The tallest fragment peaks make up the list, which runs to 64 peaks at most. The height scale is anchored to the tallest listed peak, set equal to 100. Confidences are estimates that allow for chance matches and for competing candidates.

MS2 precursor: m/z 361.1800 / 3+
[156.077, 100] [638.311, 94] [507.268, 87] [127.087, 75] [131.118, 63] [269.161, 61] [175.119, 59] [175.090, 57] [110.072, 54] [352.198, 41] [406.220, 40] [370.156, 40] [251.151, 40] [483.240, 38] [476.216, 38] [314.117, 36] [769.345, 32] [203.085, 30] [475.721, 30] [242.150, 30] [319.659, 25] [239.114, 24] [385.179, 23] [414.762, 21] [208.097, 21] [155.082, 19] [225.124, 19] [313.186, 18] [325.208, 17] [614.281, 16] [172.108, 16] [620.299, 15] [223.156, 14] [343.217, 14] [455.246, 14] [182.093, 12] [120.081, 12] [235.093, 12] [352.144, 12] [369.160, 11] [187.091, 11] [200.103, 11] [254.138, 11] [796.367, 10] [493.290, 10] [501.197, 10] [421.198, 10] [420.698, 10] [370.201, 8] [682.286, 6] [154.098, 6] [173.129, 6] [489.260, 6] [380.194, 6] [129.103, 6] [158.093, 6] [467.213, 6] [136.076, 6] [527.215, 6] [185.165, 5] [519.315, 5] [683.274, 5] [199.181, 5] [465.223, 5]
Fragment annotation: y1 (156.08) | y2 (269.16) | y3 (406.22) | y4 (507.27) | y4²⁺ (254.14) | y5 (638.31) | y5²⁺ (319.66) | y6 (769.35) | y6²⁺ (385.18) | y7²⁺ (420.70) | b2 (242.15) | b3 (313.19) | y2-H2O (251.15) | y4-H2O (489.26) | y5-H2O (620.30) | y8-H2O²⁺ (475.72) | y8-NH3²⁺ (476.22) | b2-NH3 (225.12) | internal-QA-CO (172.11) | internal-AM-CO (175.09) | internal-QA (200.10) | internal-AM (203.09) | internal-TH (239.11) | internal-MTH-H2O (352.14) | internal-THL (352.20) | internal-MTH (370.16) | internal-MTHL (483.24) | internal-MMTH (501.20) | imm. H (110.07) | y7²⁺+i (421.20)
Possible peptides:
* LQAMMTHLH (confident)
PTMs: none | Molecular formula: C46H76N14O12S2 | Monoisotopic mass: 1080.5209 Da | Precursor error: -2.5 ppm | Residues the ladder does not order: L1-Q2

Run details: The analysed material came from Homo sapiens. These are HCD spectra.